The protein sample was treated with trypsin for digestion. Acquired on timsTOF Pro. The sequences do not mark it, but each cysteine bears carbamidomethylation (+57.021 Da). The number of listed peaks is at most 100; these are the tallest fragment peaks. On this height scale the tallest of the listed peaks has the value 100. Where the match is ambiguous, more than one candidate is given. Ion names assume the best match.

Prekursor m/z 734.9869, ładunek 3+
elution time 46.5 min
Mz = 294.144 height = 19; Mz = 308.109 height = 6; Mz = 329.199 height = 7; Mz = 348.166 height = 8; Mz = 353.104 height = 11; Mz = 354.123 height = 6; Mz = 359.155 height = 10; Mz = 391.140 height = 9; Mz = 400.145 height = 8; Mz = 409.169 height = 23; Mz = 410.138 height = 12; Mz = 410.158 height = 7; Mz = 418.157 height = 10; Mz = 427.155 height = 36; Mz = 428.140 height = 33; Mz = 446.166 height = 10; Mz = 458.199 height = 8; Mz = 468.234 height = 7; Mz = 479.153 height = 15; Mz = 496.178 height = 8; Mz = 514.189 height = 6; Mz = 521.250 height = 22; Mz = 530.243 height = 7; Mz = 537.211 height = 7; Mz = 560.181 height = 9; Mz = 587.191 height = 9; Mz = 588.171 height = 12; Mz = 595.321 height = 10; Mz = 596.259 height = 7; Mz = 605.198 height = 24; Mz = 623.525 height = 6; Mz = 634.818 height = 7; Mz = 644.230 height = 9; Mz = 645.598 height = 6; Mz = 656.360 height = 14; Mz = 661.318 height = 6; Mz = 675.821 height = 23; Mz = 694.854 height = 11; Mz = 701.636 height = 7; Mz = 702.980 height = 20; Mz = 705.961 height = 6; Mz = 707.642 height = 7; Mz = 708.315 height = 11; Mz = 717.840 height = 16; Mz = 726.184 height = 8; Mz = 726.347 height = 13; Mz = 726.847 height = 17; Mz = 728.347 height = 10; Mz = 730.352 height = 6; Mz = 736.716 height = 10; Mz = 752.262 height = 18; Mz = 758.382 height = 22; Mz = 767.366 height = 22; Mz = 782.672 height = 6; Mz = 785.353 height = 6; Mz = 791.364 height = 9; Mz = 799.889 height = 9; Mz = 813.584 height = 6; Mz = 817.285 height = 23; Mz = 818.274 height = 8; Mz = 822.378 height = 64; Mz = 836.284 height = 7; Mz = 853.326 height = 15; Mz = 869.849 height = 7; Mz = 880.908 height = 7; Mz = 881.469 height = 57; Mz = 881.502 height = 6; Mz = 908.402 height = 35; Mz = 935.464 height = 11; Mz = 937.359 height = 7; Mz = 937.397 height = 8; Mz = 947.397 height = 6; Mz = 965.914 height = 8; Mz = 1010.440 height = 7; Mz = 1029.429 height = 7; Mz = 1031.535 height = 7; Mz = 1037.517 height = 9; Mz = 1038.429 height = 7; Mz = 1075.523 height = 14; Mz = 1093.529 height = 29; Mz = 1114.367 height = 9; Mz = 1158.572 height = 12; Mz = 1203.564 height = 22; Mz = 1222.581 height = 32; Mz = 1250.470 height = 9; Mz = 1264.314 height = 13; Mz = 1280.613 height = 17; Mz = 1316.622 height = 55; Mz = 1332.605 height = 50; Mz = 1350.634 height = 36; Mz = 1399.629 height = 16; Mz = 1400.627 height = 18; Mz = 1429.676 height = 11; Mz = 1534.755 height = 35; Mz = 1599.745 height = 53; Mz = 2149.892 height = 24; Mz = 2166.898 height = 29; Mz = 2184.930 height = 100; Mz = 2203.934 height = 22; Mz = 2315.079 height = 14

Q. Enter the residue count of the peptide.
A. Length: 19 residues.

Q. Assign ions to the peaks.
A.
822.378,y6
1332.605,y11-18
427.155,b5-18
1350.634,y11
1534.755,y13-64
908.402,y15^2
428.140,b5-17
1222.581,y10
1093.529,y9
605.198,b6
409.169,y3
675.821,y11^2
758.382,y6-64
294.144,y2
752.262,b7
726.847,y12^2 13C
717.840,y12-17^2
853.326,b8
1075.523,y9-18
726.347,y12^2
588.171,b6-17
1158.572,y10-64
935.464,y7
595.321,y5-64
359.155,internal TQE
587.191,b6-18
1250.470,b12-18
791.364,y13-17^2
799.889,y13^2
965.914,y16^2
836.284,b8-17
468.234,y7^2
537.211,internal CFTQ
1029.429,y18-17^2

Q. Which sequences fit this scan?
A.
1. QGSDGCFTQEGTLYHIDM[+15.9949]K | 0.99

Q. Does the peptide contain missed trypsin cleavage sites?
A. Count: 0.

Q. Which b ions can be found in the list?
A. b6, b7 and b8.

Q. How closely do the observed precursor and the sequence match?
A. Compared with the calculated m/z (734.9859), the error amounts to +1.4 ppm.